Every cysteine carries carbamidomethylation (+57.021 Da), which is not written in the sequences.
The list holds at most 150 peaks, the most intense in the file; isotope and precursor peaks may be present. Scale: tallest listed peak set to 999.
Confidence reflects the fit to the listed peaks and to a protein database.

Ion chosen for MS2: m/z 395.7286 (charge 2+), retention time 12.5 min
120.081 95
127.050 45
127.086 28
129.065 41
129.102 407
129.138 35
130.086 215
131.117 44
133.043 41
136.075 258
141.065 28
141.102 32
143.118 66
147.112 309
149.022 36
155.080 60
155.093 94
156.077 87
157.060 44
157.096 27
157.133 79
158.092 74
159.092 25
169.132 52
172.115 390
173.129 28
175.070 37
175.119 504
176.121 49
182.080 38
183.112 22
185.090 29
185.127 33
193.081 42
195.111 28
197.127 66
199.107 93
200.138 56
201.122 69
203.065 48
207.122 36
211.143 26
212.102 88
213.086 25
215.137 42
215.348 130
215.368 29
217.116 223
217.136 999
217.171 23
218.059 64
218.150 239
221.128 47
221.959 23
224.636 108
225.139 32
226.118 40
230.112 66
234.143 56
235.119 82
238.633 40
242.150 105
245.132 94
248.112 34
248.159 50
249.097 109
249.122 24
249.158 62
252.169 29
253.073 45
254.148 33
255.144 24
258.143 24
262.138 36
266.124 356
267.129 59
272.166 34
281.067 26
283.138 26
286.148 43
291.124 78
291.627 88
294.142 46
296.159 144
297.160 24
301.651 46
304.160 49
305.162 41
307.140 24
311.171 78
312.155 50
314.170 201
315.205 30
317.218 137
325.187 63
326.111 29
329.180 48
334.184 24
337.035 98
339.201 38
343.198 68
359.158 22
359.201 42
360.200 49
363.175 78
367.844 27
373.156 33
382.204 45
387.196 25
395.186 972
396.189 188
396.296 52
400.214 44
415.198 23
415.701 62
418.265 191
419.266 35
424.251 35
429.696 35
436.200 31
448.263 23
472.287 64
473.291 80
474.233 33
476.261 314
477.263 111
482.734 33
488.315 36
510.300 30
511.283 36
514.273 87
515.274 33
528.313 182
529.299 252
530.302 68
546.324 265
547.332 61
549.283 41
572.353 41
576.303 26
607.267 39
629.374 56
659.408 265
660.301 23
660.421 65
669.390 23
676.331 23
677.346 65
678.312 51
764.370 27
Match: MLQTVAK, high, 99%
Modifications: none; Precursor error: +1.0 ppm; Matched intensity: 31%; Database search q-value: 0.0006; Measured neutral mass: 789.443 Da; Termini: one end was not made by the enzyme
Assigned peaks: 147.112 is y1, 218.150 is y2, 317.218 is y3, 418.265 is y4, 546.324 is y5, 659.408 is y6, 245.132 is b2, 474.233 is b4, 129.102 is y1-H2O, 130.086 is y1-NH3, 200.138 is y2-H2O, 201.122 is y2-NH3, 528.313 is y5-H2O, 529.299 is y5-NH3, 217.136 is a2, 311.171 is int(QTV-H2O), 325.187 is int(LQT-H2O), 329.180 is int(QTV), 343.198 is int(LQT), 419.266 is y4 isotope, 530.302 is y5-NH3 isotope, 547.332 is y5 isotope

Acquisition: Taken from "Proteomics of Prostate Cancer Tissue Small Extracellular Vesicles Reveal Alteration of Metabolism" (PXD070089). The biological material was derived from Mus musculus. sEVs isolated by ultracentrifugation with an iodixanol cushion; urea lysis, reduction and alkylation, acetone precipitation, trypsin digestion, C18 desalting; label-free LC-MS/MS on a Q Exactive HF. Sample conditions: material: prostate tissue small extracellular vesicles; extract: ultracentrifugation with iodixanol density cushion. The digestion used trypsin. These are HCD spectra acquired on Q Exactive HF.